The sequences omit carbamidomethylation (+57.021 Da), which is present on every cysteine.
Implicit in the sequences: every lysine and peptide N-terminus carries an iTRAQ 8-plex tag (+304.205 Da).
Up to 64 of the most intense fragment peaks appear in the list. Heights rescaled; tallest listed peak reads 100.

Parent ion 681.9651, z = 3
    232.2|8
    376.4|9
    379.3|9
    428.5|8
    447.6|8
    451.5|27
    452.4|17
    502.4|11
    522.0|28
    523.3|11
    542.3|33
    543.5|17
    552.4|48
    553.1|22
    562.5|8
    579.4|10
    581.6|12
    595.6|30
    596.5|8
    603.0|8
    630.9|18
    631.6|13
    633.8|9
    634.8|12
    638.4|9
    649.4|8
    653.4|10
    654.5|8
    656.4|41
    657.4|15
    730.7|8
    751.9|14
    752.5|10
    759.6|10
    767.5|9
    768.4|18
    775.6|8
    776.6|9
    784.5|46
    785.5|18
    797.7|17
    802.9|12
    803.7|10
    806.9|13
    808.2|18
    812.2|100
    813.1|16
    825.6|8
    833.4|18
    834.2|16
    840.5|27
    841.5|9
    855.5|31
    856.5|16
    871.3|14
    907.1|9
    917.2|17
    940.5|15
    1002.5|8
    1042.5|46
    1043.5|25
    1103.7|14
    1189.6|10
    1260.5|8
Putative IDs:
#1 AM(diox)DSDWFAQNYM(ox)GR (0.80)
#2 AMDSDW(diox)FAQNYM(ox)GR (0.10)
#3 something else (0.10)
The doubt is over which residue is modified.
Neutral mass: 2042.873 Da
Fragment ions (best match): 232.2 = y2, 376.4 = b1, 379.3 = y3, 428.5 = y7++, 542.3 = y4, 595.6 = b7++, 630.9 = b8++, 656.4 = y5, 657.4 = y5 13C, 751.9 = b10++, 767.5 = y6-NH3, 784.5 = y6, 785.5 = y6 13C, 833.4 = b11++, 855.5 = y7, 907.1 = b12++, 1002.5 = y8, 1042.5 = b6, 1043.5 = b6 13C, 1189.6 = b7

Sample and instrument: Source species: Rattus rattus. Sample conditions: material: INS-1E insulinoma cells; strain: INS-1E. Digestion of the proteins employed trypsin. Recorded with CID fragmentation (instrument: LTQ Orbitrap Velos). Fragment m/z values are accurate only to about 0.5.